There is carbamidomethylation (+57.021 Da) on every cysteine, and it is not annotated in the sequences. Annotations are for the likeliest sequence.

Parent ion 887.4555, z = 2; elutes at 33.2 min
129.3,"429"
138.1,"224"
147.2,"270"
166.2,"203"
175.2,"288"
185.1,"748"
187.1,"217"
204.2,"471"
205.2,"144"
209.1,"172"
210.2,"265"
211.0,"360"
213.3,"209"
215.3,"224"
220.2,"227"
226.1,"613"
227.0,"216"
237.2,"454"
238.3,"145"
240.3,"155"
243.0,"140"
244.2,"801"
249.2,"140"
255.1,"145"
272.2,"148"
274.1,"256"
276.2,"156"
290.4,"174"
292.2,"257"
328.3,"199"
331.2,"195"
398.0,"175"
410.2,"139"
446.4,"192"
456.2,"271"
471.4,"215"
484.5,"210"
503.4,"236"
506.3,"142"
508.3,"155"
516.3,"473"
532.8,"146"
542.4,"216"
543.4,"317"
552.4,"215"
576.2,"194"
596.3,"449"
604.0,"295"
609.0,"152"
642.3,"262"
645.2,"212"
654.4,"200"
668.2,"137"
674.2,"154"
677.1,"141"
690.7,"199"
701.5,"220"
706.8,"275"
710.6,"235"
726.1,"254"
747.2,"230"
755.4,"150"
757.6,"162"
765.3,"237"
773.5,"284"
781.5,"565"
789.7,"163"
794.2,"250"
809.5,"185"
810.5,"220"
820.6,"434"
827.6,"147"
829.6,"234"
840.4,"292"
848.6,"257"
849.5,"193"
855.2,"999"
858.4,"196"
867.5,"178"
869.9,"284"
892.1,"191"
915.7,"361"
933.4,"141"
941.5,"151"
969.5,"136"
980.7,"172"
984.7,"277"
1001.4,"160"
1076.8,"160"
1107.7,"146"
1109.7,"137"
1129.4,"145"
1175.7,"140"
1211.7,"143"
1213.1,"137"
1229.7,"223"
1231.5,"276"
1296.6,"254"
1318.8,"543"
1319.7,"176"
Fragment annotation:
m/z 175.2: y1
m/z 516.3: y4
m/z 645.2: y5
m/z 1231.5: y10
m/z 1318.8: y11
m/z 781.5: y13(2+)
m/z 213.3: b2
m/z 328.3: b3
m/z 456.2: b4
m/z 543.4: b5
m/z 773.5: b7
m/z 185.1: a2
m/z 1319.7: y11 M+1
What it could be:
- LVDKSTELNEEPLMR (confidence 99%)
Modified residues: none; Calculated mass: 1772.8978 Da; Precursor error: -0.8 ppm; Bond coverage: 8 of 14; Protein's organism: Homo sapiens; Neutral mass: 1772.896 Da; Order taken from the database: L1-V2, T6-E7, L8-E10, P12-M14

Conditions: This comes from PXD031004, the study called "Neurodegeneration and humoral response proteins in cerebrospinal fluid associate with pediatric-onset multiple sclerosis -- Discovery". Sampled organism(s): Homo sapiens. Proteins were cut into peptides with trypsin. Analysis was carried out on Orbitrap Fusion. Fragment tolerance: 0.5 m/z.